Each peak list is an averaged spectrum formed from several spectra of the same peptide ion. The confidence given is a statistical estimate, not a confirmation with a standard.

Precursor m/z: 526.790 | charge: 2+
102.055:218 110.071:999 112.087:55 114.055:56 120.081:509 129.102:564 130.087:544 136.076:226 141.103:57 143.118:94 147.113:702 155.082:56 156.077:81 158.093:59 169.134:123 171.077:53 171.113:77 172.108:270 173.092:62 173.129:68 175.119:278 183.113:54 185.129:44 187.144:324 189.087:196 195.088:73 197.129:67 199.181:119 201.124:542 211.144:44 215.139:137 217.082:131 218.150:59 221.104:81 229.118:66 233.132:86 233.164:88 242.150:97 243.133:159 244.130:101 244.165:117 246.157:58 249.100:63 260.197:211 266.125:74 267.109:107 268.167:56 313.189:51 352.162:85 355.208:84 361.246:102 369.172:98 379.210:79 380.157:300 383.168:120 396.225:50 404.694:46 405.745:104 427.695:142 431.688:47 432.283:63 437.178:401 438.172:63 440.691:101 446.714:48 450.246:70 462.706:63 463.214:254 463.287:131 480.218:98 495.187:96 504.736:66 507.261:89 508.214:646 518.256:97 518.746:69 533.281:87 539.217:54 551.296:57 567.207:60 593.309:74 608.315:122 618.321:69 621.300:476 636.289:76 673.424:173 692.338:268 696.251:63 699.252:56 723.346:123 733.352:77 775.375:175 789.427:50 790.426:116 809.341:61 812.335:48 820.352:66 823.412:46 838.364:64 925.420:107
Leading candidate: (ac)-AEHGALATLK 0.99
Elemental formula: C46H77N13O15
Intensity explained: 45%
Backbone bonds with an ion: 9 of 9
Protein's organism: Escherichia coli
Stretches of unproven order: none
Peaks accounted for: Imm-E at 102.055, Imm-H at 110.071, b1 at 114.055, y1-H2O at 129.102, y1-NH3 at 130.087, y1 at 147.113, int. GAL at 242.150, y2 at 260.197, int. HGA at 266.125, int. GALA at 313.189, a3 at 352.162, y3 at 361.246, int. HGAL at 379.210, b3 at 380.157, y8(2+) at 405.745, y4 at 432.283, b4 at 437.178, a5 at 480.218, b5 at 508.214, a6 at 593.309, b6 at 621.300, y7 at 673.424, b7 at 692.338, b8-H2O at 775.375

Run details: The sample is from Escherichia coli. Fragmentation was carried out by HCD.